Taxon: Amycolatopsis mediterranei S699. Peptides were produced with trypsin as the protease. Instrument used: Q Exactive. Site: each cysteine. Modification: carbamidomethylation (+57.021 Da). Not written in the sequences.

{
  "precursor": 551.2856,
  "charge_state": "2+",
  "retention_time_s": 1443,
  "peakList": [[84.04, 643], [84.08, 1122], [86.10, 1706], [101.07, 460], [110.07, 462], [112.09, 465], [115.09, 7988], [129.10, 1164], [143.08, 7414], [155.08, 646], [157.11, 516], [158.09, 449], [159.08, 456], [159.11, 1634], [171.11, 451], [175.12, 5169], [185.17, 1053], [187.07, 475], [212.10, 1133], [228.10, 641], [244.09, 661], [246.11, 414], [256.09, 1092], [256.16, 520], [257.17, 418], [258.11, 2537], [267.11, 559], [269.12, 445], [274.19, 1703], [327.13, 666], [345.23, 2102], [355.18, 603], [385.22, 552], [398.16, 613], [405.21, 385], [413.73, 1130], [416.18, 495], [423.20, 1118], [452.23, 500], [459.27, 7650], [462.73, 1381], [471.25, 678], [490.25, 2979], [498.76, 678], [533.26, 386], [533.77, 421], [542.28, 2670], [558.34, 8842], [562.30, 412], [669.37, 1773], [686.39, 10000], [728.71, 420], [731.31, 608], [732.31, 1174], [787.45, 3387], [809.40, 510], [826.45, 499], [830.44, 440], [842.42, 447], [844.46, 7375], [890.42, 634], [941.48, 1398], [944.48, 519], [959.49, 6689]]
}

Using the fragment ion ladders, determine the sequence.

Taking the precursor at m/z 551.2856 with its charge of 2+, we get a neutral mass of 1100.557 Da.

The y ladder begins at 19.018 (water plus a proton) and is read from the C-terminus:
y1 175.12: +156.10 = R
y2 274.19: +99.07 = V
y3 345.23: +71.04 = A
y4 459.27: +114.04 = N
y5 558.34: +99.07 = V
y6 686.39: +128.05 = Q
y7 787.45: +101.06 = T
y8 844.46: +57.01 = G
y9 959.49: +115.03 = D
MH+ - last y ion: 142.07 = a mass that would fit A + A

b series, read from the N-terminus, starting from a proton (1.007):
b2 143.08: +142.07 = a mass that would fit A + A
b3 258.11: +115.03 = D
b5 416.18: +158.07 = a gap, perhaps A + S, or G + T

Putting the steps together: [142.07]DGTQVNAVR. This is not a full sequence.

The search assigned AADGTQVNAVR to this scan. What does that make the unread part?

142.07: AA, 142.074 by calculation
The whole peptide comes to 1100.557 Da, against 1100.557 measured.

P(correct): 99%
Ion assignments:
Q-NH3 immonium: 84.04
Q immonium: 101.07
R-NH3 immonium: 112.09
a2+: 115.09
b2+: 143.08
y1-H2O+: 157.11
y1-NH3+: 158.09
internal GT: 159.08
internal AV: 171.11
y1+: 175.12
internal AD: 187.07
internal ADG: 244.09
b3+: 258.11
y2+: 274.19
y3+: 345.23
y7-H2O++: 385.22
b5-H2O+: 398.16
y8-H2O++: 413.73
b5+: 416.18
y4+: 459.27
parent-H2O++: 542.28
y5+: 558.34
y6-NH3+: 669.37
y6+: 686.39
y7+: 787.45
y8-H2O+: 826.45
y8+: 844.46
y9-H2O+: 941.48
y9+: 959.49